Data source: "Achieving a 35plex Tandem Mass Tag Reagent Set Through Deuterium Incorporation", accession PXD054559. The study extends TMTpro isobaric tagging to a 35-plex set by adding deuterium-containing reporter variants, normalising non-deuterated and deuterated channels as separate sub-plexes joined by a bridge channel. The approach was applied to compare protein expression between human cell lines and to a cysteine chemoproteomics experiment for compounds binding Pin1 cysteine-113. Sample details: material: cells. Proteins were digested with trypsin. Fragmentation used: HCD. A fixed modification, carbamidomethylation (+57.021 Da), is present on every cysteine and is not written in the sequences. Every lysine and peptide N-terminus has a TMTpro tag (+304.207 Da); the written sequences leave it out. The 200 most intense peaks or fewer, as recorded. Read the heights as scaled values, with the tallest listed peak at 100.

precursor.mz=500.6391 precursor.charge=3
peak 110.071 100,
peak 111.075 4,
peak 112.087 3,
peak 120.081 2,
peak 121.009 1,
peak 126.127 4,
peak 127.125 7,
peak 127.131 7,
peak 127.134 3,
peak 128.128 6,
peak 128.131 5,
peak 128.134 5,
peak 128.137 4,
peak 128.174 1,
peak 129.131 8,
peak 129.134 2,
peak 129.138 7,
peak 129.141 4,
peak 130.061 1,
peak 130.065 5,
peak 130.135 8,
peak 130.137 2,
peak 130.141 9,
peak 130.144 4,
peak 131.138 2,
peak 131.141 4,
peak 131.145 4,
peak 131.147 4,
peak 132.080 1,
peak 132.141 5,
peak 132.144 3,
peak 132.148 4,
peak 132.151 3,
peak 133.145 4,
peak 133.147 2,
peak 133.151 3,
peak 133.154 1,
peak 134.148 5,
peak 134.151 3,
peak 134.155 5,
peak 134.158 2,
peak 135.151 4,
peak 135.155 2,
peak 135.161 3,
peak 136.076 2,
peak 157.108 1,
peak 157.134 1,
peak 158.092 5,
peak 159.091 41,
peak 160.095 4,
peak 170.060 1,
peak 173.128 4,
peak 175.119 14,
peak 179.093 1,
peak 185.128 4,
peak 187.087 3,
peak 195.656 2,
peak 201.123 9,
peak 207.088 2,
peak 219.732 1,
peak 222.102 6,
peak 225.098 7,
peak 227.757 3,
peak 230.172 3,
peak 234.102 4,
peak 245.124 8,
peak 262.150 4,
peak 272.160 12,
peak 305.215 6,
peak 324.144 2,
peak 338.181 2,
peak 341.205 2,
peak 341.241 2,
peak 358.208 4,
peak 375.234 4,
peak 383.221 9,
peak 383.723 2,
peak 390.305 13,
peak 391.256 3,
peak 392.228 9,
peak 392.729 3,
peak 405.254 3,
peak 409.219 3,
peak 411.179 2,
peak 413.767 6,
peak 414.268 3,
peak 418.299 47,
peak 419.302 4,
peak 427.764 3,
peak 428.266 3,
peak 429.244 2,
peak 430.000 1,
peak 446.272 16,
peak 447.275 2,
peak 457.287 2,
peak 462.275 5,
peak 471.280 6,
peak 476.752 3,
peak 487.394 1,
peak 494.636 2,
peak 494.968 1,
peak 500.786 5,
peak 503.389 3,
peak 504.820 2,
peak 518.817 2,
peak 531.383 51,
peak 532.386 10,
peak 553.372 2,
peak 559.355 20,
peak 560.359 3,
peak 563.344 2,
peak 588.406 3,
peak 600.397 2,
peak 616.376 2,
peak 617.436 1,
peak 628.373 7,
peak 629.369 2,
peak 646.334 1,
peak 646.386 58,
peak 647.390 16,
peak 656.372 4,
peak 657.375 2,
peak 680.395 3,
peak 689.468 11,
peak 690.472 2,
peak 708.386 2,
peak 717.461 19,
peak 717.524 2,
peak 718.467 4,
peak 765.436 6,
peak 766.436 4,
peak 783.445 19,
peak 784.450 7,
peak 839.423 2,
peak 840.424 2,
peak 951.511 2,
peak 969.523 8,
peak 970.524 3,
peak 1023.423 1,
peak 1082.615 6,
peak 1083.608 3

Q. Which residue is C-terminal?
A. Arginine, written R.

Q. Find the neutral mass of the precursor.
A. Result 1498.895 Da; calc: (m/z − 1.00728) × 3.

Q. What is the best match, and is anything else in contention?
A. ILWHSLALSR
How sure: firm

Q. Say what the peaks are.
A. {"110.07": "imm(H)", "111.08": "imm(H) isotope", "112.09": "imm(R-NH3)", "126.13": "tag reporter", "127.13": "tag reporter", "127.13": "tag reporter", "127.13": "tag reporter", "128.13": "tag reporter", "128.13": "tag reporter", "128.13": "tag reporter", "128.14": "tag reporter", "129.13": "tag reporter", "129.13": "tag reporter", "129.14": "tag reporter", "129.14": "tag reporter", "130.14": "tag reporter", "130.14": "tag reporter", "130.14": "tag reporter", "130.14": "tag reporter", "131.14": "tag reporter", "131.14": "tag reporter", "131.15": "tag reporter", "131.15": "tag reporter", "132.14": "tag reporter", "132.14": "tag reporter", "132.15": "tag reporter", "132.15": "tag reporter", "133.15": "tag reporter", "133.15": "tag reporter", "133.15": "tag reporter", "133.15": "tag reporter", "134.15": "tag reporter", "134.15": "tag reporter", "134.16": "tag reporter", "134.16": "tag reporter", "135.15": "tag reporter", "135.16": "tag reporter", "135.16": "tag reporter", "157.11": "y1-H2O", "157.13": "internal-LA-CO", "158.09": "y1-NH3", "159.09": "imm(W)", "160.10": "imm(W) isotope", "173.13": "internal-SL-CO", "175.12": "y1", "185.13": "internal-LA", "201.12": "internal-SL", "207.09": "internal-HS-H2O", "225.10": "internal-HS", "245.12": "y2-NH3", "262.15": "y2", "272.16": "internal-SLA", "305.22": "intact tag", "324.14": "internal-WH", "338.18": "internal-HSL", "358.21": "y3-NH3", "375.23": "y3", "383.22": "y7-H2O++", "383.72": "y7-H2O++ isotope", "390.31": "a1", "392.23": "y7++", "392.73": "y7++ isotope", "409.22": "internal-HSLA", "411.18": "internal-WHS", "418.30": "b1", "419.30": "b1 isotope", "427.76": "b4++", "428.27": "b4++ isotope", "429.24": "y4-NH3", "446.27": "y4", "447.28": "y4 isotope", "462.28": "b5-H2O++", "471.28": "b5++", "476.75": "y8-NH3++", "494.64": "precursor-H2O+++", "494.97": "precursor-H2O+++ isotope", "503.39": "a2", "518.82": "b6-H2O++", "531.38": "b2", "532.39": "b2 isotope", "559.36": "y5", "560.36": "y5 isotope", "563.34": "b7++", "628.37": "y6-H2O", "646.39": "y6", "647.39": "y6 isotope", "689.47": "a3", "690.47": "a3 isotope", "717.46": "b3", "718.47": "b3 isotope", "765.44": "y7-H2O", "766.44": "y7-H2O isotope", "783.45": "y7", "784.45": "y7 isotope", "951.51": "y8-H2O", "969.52": "y8", "970.52": "y8 isotope", "1082.62": "y9"}

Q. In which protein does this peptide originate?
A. BBSome complex member BBS5 (BBS5, Q8N3I7), residues 57 to 66.

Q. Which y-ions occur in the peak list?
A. y1, y2, y3, y4, y5, y6, y7, y8 and y9.

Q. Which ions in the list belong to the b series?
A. b1, b2, b3, b4, b5 and b7.

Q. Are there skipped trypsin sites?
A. It has none.